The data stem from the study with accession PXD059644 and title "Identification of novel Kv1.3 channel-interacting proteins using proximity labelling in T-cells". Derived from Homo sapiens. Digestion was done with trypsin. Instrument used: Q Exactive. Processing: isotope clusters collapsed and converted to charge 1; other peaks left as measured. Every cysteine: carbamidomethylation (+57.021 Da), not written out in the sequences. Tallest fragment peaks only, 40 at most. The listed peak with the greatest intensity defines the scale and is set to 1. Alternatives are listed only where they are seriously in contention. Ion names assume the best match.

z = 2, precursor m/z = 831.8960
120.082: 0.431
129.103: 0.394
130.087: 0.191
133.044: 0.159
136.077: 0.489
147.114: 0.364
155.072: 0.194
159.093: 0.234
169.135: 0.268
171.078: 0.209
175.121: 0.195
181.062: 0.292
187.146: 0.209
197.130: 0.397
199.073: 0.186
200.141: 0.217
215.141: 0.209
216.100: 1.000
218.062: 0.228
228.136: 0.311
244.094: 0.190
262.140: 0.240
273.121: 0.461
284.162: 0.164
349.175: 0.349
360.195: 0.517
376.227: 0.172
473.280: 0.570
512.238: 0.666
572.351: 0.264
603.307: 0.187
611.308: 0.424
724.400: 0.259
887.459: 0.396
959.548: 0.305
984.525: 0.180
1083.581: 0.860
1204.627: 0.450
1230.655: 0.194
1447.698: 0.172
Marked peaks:
147.114: y1 +K
262.140: y2 +D
349.175: y3 +S
512.238: y4 +Y
611.308: y5 +V
724.400: y6 +L
887.459: y7 +Y
1083.581: y9 +PV
1230.655: y10 +F
1447.698: y12 +GC
216.100: b2 +SQ
273.121: b3 +G
129.103: y1-H2O
130.087: y1-NH3
199.073: b2-NH3
169.135: int(PV-CO)
197.130: int(PV)
218.062: int(GC)
360.195: int(PVY)
376.227: int(VYL)
473.280: int(PVYL)
572.351: int(PVYLV)
120.082: immonium F
133.044: immonium C(cam)
136.077: immonium Y
Rank 1: SQGCFPVYLVYSDK
Match confidence: firm
Formula: C76H111N17O23S
Calculated mass: 1661.7759 Da
Precursor mass error: +0.9 ppm
Matched intensity: 73%
Cleavages seen: 11 of 13
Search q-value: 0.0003
Protein match: Nischarin (NISCH, Q9Y2I1)
Position in protein: 852-865
Protein's organism: Homo sapiens
Order not shown by the fragments: S1-Q2, P6-V7